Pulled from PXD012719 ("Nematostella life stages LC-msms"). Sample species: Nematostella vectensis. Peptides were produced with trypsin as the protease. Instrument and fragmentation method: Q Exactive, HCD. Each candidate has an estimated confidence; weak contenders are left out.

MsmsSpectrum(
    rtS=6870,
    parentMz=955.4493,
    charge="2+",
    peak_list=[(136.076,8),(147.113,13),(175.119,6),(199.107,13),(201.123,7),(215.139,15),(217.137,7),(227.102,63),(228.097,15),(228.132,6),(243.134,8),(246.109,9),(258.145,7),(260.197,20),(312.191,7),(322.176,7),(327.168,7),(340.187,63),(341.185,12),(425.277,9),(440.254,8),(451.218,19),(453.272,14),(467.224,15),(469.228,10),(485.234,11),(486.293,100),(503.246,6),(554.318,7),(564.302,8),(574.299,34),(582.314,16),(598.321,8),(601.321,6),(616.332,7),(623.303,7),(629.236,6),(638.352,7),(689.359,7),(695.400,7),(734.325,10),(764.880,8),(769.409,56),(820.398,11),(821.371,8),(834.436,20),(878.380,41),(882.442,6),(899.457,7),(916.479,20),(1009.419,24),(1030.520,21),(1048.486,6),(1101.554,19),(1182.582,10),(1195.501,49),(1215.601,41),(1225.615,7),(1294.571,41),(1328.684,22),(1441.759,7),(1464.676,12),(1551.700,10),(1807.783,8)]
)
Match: SASLSGIVWMGSC[Carbamidomethyl]PSGWK
Est. probability: 99%
Lower-ranked matches: none in contention
Calculated monoisotopic mass: 1908.8862 Da | Precursor mass error: -1.1 ppm | Explained intensity: 29% | Cleavages seen: 11 of 17 | Measured neutral mass: 1908.884 Da
Marked peaks:
y1	147.113
b3-H2O	228.097
b3	246.109
internal-LSG	258.145
b4-H2O	341.185
b6-H2O	485.234
b6	503.246
y5	574.299
b7-H2O	598.321
b7	616.332
y6	734.325
y8	878.380
y9	1009.419
y10	1195.501
y11	1294.571
y13	1464.676
y14	1551.700